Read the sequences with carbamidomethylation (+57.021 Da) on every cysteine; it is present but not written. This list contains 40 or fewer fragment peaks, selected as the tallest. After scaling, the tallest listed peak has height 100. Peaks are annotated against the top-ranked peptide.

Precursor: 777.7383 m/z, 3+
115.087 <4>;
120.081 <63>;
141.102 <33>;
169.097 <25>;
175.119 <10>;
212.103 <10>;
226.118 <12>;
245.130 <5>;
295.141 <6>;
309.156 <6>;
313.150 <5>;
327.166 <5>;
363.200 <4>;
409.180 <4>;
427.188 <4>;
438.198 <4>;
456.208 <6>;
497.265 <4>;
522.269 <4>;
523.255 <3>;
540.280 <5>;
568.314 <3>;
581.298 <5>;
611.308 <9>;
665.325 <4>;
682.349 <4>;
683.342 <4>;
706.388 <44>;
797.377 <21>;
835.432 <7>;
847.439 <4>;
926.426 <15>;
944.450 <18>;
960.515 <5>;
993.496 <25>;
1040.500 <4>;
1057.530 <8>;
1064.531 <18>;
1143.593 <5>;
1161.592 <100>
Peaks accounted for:
ion	m/z
y1	175.119
y3	363.200
y6	706.388
y7	835.432
y9	993.496
y10	1064.531
y11	1161.592
y11^2	581.298
b2	212.103
b4	427.188
b5	540.280
b6	611.308
b7	682.349
b8	797.377
b9	944.450
b10	1057.530
y11-H2O	1143.593
b4-H2O	409.180
b5-H2O	522.269
b5-NH3	523.255
b7-NH3	665.325
b9-H2O	926.426
b10-NH3	1040.500
internal-PA-CO	141.102
internal-PA	169.097
internal-PAG	226.118
internal-PF	245.130
internal-PNT-H2O	295.141
internal-PNT	313.150
internal-PAGT	327.166
internal-PAGTE	456.208
imm(F)	120.081
Peptide: NPNTLAADFIIPAGTEPFVSTR
Posterior probability: 0.95
Mods: none
Molecular formula: C105H163N27O33
Calculated mass: 2330.1907 Da
Protein: Sulfur oxidation protein (SoxY) (soxY, Q0K5U4)
Taxon: Cupriavidus necator
Measured neutral mass: 2330.193 Da
Order taken from the database: N1-P2, N3-T4, G14-T15, P17-V19, S20-T21

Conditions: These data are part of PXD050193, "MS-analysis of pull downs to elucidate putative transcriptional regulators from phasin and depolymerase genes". The sample under study is from Cupriavidus necator H16. Digestion enzyme: trypsin. Instrument of acquisition: Q Exactive HF. The peak lists were processed by MaxQuant, which moves fragments of known charge to their 1+ m/z.